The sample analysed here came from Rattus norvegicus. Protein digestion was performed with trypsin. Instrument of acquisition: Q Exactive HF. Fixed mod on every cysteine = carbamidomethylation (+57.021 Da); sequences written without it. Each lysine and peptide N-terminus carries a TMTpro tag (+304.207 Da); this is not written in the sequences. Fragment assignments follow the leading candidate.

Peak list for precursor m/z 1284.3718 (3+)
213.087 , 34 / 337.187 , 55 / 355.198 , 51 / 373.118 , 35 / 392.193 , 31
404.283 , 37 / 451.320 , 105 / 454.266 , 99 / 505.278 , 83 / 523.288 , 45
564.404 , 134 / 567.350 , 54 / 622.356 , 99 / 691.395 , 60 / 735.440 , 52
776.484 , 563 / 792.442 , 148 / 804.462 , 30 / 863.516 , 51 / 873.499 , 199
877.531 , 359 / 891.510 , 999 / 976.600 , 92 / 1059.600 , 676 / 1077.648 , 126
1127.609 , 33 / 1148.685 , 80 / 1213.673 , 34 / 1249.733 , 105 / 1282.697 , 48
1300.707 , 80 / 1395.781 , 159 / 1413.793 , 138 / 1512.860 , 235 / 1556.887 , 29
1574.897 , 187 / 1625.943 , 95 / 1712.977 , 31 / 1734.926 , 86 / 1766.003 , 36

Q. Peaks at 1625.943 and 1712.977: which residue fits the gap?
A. The interval measures 87.034 and matches serine (S), residue mass 87.032.

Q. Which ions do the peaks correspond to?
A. 451.32 (y1+), 564.40 (y2+), 776.48 (y4+), 877.53 (y5+), 976.60 (y6+), 1077.65 (y7+), 1148.69 (y8+), 1249.73 (y9+), 1574.90 (y12+), 1734.93 (y13+), 404.28 (b1+), 691.40 (b4+), 792.44 (b5+), 891.51 (b6+), 1059.60 (b8+), 1213.67 (b10+), 1300.71 (b11+), 1413.79 (b12+), 1512.86 (b13+), 1625.94 (b14+), 1712.98 (b15+), 1556.89 (y12-H2O+), 873.50 (b6-H2O+), 1282.70 (b11-H2O+), 1395.78 (b12-H2O+), 1766.00 (b16-H2O+), 863.52 (a6+), 213.09 (int. PD), 355.20 (int. PGSL), 373.12 (int. CPD), 454.27 (int. PGSLV), 523.29 (int. PAPGSL), 567.35 (int. PGSLVI)

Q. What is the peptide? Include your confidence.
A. VGTETVPAPGSLVISAYAVCPDITATVTPDLK
Assignment confidence: confident
Alternatives: none

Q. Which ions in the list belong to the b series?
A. b1, b4, b5, b6, b8, b10, b11, b12, b13, b14 and b15.

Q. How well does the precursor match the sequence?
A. Calculated m/z: 1284.3718; error: 0.0 ppm.